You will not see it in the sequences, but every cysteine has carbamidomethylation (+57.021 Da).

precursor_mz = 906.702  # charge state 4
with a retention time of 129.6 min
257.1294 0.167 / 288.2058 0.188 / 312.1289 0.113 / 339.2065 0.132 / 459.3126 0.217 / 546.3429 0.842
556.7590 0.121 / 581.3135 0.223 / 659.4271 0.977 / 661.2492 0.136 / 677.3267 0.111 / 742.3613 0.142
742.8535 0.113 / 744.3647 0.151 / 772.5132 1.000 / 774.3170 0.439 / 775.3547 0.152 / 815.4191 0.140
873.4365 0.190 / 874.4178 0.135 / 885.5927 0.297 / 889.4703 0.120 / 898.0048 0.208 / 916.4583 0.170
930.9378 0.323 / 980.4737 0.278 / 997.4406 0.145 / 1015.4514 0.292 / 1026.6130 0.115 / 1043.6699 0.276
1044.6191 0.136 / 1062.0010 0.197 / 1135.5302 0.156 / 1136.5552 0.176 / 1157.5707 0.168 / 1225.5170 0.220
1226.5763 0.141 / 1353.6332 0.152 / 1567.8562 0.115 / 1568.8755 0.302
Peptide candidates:
1. EAESCDCLQGFQLTHSLGGGTGSGMGTLLISK(carb)IR, probability 0.20
2. EAESCDCLQGFQLTHSLGGGTGSGMGTLLLSK(carb)IR, probability 0.20
Neutral mass: 3622.779 Da
Marked peaks for the leading candidate:
mz,ion
288.2058,y2
459.3126,y3
546.3429,y4
659.4271,y5
772.5132,y6
885.5927,y7
1043.6699,y9

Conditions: The sample derives from Homo sapiens. Recorded for this sample: strain: HK-2; material: cells. Proteins were digested with trypsin. The peptide ions were fragmented by HCD; the mass spectrometer was Q Exactive.